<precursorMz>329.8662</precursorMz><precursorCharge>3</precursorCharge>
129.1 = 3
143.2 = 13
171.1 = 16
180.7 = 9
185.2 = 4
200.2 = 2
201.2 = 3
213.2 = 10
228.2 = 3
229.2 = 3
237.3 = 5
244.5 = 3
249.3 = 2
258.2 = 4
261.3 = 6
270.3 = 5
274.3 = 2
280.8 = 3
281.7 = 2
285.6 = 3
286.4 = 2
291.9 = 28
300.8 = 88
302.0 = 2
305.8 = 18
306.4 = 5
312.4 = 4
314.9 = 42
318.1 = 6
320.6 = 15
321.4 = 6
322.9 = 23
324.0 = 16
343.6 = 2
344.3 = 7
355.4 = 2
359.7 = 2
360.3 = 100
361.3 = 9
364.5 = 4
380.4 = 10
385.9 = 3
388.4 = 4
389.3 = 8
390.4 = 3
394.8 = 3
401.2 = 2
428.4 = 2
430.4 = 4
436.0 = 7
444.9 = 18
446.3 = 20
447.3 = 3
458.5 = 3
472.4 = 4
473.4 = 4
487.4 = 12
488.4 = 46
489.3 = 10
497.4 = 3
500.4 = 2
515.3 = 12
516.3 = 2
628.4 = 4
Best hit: AKLDSIVNK
Confidence: medium
Runners-up: n/a
Precursor neutral mass: 986.577 Da
Peak annotations:
m/z 180.7: y3(2+)
m/z 200.2: b2
m/z 237.3: y4(2+)
m/z 261.3: y2
m/z 280.8: y5(2+)
m/z 305.8: b6-H2O(2+)
m/z 314.9: b6(2+)
m/z 360.3: y3
m/z 361.3: y3 13C
m/z 428.4: b4
m/z 473.4: y4
m/z 515.3: b5
m/z 516.3: b5 13C
m/z 628.4: b6

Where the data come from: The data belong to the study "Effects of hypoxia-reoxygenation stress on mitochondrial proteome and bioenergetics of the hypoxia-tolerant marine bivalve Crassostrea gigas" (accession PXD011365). Derived from Magallana gigas. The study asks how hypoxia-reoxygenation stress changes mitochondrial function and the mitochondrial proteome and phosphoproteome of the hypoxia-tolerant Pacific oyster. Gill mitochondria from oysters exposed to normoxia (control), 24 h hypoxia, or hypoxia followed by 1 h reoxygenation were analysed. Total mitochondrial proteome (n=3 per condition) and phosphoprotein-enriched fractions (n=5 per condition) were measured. The sample: material: gill mitochondria; extract: phosphoprotein-enriched mitochondrial proteins. enzyme=trypsin. Fragment masses are of low resolution, good to about 0.5 m/z.